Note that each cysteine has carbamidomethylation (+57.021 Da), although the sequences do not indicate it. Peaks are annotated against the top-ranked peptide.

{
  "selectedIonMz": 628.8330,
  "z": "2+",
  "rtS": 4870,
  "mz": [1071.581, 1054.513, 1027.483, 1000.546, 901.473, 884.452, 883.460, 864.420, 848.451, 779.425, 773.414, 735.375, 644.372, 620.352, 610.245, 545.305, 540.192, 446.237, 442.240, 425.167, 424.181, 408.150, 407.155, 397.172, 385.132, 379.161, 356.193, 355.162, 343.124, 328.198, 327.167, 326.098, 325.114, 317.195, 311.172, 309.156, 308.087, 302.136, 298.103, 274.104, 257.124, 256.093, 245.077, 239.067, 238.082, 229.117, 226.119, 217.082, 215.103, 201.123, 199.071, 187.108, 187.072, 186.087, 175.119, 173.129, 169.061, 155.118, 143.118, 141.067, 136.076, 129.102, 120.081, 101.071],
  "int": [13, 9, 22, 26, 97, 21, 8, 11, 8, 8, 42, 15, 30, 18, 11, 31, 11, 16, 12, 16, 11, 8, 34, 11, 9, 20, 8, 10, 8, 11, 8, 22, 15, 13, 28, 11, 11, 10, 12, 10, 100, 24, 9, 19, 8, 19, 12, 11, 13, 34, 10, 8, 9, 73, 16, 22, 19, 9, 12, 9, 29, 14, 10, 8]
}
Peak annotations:
101.071 → immonium Q
169.061 → b2-NH3
175.119 → y1
186.087 → b2
201.123 → internal EV-CO
229.117 → internal EV
257.124 → b3
317.195 → y3
328.198 → a4
356.193 → b4
442.240 → y8-H2O^2
446.237 → y4
545.305 → y5
644.372 → y6
773.414 → y7
883.460 → y8-H2O
884.452 → y8-NH3
901.473 → y8
1000.546 → y9
1071.581 → y10
Best candidate: ANAVQEVVEAAR, probability 0.99
Mods: none | Formula: C52H89N17O19 | Calculated monoisotopic mass: 1255.6521 Da | Intensity explained: 50% | Bond coverage: 9 of 11 | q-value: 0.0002 | Measured neutral mass: 1255.651 Da

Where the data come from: enzyme=trypsin. MS instrument: Q Exactive HF | fragmentation: HCD.